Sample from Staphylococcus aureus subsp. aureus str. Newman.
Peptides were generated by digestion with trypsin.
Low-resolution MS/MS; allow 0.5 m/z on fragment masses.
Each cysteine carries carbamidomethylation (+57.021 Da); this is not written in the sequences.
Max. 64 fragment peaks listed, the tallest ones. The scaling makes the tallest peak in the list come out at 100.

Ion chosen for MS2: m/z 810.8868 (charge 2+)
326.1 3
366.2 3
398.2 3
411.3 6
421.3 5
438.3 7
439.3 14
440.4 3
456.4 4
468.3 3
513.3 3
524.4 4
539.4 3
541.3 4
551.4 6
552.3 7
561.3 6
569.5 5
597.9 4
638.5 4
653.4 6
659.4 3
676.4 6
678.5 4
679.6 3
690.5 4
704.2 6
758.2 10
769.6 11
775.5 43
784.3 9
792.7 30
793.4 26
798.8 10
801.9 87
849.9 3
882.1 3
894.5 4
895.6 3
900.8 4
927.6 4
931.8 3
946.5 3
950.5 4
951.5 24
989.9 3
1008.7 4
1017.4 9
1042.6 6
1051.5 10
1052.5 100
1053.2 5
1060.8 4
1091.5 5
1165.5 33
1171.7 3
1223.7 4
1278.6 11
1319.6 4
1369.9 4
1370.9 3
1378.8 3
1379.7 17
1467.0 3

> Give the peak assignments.
y8 1052.5
precursor-H2O++ 801.9
y9 1165.5
y7 951.5
y11 1379.7
b4-NH3 439.3
y10 1278.6
b5-NH3 552.3
b4-H2O 438.3
y4 561.3
b5-H2O 551.4
y5 676.4
b6-NH3 653.4
b9-H2O 1042.6
b5 569.5
y11++ 690.5
b11-H2O 1319.6
b10 1223.7
b8-H2O 927.6
b4 456.4
y3 398.2
y5-NH3 659.4
b3-NH3 326.1
b4-NH3 isotope 440.4

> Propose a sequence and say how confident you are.
QLTLITCDDYNEK(+8)
Match confidence: confident

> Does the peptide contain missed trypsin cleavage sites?
None were missed.